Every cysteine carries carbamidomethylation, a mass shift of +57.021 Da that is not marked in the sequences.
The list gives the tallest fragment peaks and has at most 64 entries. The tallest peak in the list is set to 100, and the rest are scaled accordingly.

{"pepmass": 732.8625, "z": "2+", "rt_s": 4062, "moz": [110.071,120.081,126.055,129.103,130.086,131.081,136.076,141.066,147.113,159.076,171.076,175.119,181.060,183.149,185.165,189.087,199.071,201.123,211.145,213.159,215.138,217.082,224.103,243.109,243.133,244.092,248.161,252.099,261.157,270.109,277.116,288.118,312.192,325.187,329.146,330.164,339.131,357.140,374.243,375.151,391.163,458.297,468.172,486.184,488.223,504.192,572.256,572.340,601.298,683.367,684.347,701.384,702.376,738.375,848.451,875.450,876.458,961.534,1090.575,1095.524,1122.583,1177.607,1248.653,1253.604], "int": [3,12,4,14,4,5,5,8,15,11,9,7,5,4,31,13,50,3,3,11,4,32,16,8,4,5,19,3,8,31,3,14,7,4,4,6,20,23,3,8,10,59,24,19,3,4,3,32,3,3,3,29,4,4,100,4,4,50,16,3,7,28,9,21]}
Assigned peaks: y1 +K 147.11, y2 +T 248.16, y4 +PI 458.30, y5 +N 572.34, y6 +E 701.38, y7 +F 848.45, y8 +I 961.53, y9 +E 1090.58, y10 +S 1177.61, y11 +A 1248.65, b2 +ES 217.08, b3 +A 288.12, b4 +S 375.15, b5 +E 504.19, y1-18 129.10, y1-17 130.09, y6-18 683.37, b2-18 199.07, b3-18 270.11, b4-18 357.14, b5-18 486.18, a2 189.09, internal SA-28 131.08, internal SA-18 141.07, internal SA 159.08, internal PI-28 183.15, internal PI 211.15, internal IT 215.14, internal EI 243.13, internal EN 244.09, internal IF 261.16, internal FE 277.12, internal PIT 312.19, internal NPI 325.19, internal SEI 330.16, internal FEN 391.16, imm F 120.08
Matches:
  ESASEIFENPITK - high, 99%
PTMs: none | Precursor error: -2.7 ppm | Matched intensity: 76% | Backbone bonds with an ion: 10 of 12 | Protein: Protein disulfide-isomerase (LOC101257163, A0A3Q7G4E2) | Location: 300-312 | Taxon: Solanum lycopersicum | Measured neutral mass: 1463.710 Da

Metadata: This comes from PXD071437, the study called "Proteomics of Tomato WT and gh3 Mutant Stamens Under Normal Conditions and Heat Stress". Organism(s): Solanum lycopersicum. Peptides were generated by digestion with trypsin. The mass spectrometer used for acquisition was Q Exactive.